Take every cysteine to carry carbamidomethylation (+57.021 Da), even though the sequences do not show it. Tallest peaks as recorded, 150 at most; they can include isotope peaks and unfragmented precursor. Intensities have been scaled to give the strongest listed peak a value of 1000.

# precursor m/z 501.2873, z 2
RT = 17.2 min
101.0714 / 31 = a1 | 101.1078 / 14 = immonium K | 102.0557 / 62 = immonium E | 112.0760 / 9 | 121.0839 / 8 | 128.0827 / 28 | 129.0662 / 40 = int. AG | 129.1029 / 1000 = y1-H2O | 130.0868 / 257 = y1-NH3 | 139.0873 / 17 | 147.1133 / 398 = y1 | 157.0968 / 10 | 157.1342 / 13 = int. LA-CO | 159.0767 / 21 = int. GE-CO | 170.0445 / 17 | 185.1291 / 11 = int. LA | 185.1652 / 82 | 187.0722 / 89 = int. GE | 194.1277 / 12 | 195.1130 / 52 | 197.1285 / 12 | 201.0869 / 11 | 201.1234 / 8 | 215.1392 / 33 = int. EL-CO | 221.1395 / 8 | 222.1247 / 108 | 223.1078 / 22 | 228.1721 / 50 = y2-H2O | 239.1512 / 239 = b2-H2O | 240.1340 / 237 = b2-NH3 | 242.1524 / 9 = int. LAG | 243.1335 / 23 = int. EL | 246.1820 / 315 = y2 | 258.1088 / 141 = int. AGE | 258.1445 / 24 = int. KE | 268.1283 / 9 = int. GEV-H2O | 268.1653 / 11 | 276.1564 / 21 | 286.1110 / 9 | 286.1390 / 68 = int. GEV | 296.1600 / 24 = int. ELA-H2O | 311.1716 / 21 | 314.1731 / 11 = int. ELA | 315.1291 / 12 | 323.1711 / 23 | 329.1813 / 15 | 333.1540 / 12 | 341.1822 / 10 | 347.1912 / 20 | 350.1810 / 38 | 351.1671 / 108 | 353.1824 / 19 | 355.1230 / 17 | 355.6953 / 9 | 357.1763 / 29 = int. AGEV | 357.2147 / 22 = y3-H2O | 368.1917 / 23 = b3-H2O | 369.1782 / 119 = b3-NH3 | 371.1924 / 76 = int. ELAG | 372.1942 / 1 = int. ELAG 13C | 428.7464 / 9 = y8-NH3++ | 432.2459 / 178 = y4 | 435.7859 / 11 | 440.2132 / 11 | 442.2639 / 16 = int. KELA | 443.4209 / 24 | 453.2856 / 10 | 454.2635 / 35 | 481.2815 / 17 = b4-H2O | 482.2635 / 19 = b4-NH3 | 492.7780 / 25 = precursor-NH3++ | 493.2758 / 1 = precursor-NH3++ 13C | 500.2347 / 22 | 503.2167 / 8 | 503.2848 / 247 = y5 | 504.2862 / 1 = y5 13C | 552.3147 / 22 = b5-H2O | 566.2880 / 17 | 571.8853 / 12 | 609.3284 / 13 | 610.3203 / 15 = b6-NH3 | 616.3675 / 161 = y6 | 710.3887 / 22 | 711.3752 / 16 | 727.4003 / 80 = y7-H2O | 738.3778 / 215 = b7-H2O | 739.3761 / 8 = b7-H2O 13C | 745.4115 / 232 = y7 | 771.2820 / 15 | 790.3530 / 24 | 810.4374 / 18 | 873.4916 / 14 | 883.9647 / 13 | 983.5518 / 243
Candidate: QKELAGEVK 0.99
Molecular formula: C43H76N12O15; Precursor mass error: +4.7 ppm; Cleavages seen: 6 of 8; Source protein: Large ribosomal subunit protein uL29 (rpmC, A0A0B7GXN8); Neutral mass: 1000.560 Da

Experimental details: Sample details: material: cell pellet. Proteins were proteolysed with trypsin. The data come from Q Exactive.